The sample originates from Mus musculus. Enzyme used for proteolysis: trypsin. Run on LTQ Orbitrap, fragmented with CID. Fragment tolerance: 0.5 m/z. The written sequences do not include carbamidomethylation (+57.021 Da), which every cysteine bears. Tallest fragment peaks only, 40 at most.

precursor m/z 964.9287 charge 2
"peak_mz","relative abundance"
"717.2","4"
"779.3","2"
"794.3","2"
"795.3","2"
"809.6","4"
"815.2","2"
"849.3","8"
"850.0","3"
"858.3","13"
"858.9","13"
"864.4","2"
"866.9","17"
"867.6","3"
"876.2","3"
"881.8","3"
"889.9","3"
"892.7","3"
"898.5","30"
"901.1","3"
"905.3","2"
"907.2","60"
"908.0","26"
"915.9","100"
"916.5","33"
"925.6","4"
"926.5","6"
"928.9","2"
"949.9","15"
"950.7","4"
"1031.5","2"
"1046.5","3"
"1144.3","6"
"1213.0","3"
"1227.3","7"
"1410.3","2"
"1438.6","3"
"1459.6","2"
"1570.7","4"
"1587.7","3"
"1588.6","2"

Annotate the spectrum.
898.5  y8
1438.6  y13
717.2  b5
1031.5  b8
1144.3  b9
907.2  b15++
1046.5  b9-H3PO4
1459.6  b13-H3PO4
858.3  b15-H3PO4++
915.9  parent-H3PO4++

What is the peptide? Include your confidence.
S(+79.97)RS(+79.97)PESQVIGENIKQP
Confidence: fairly confident

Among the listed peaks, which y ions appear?
y8 and y13.

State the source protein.
Zinc finger Ran-binding domain-containing protein 2 (Zranb2, D3Z4U0), residues 305 to 320.